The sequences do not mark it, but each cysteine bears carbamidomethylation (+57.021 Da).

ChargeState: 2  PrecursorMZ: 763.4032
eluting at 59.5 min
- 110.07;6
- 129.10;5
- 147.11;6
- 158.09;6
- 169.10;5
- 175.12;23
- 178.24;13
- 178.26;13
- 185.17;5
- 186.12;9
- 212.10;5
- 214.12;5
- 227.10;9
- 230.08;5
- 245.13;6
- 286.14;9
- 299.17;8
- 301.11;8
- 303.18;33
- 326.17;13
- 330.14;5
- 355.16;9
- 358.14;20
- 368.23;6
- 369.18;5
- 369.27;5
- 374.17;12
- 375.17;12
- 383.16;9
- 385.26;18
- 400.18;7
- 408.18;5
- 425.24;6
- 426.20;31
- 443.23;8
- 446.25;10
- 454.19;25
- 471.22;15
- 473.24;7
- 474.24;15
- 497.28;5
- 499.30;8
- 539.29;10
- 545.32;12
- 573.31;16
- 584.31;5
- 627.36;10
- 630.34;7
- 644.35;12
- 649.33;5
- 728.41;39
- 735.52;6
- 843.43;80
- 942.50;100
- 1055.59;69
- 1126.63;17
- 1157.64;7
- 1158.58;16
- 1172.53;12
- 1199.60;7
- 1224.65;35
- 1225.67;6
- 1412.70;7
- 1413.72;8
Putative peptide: IGDNALVDTQNPLR
How sure: 99%
Modified residues: none; Molecular formula: C64H108N20O23; Calculated monoisotopic mass: 1524.7896 Da; Bond coverage: 11 of 13; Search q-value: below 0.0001; Precursor neutral mass: 1524.792 Da; Residues the ladder does not order: G2-D3, P12-L13
Ions assigned: y8 (942.50), y7 (843.43), y9 (1055.59), y6 (728.41), b5-NH3 (454.19), y1 (175.12), int. GDNA (358.14), y3 (385.26), y10 (1126.63), b5 (471.22), y5 (627.36), b4-NH3 (383.16), b3 (286.14), y4 (499.30), int. NAL (299.17), int. DNA (301.11), a5 (443.23), b4 (400.18), y13 (1412.70), y1-NH3 (158.09), y3-NH3 (368.23), int. NP (212.10), b6 (584.31), int. DN (230.08)

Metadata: Taxonomy: Moorella thermoacetica ATCC 39073. The digest was prepared with trypsin. For these measurements the instrument was Orbitrap Fusion Lumos and fragmentation was done by HCD.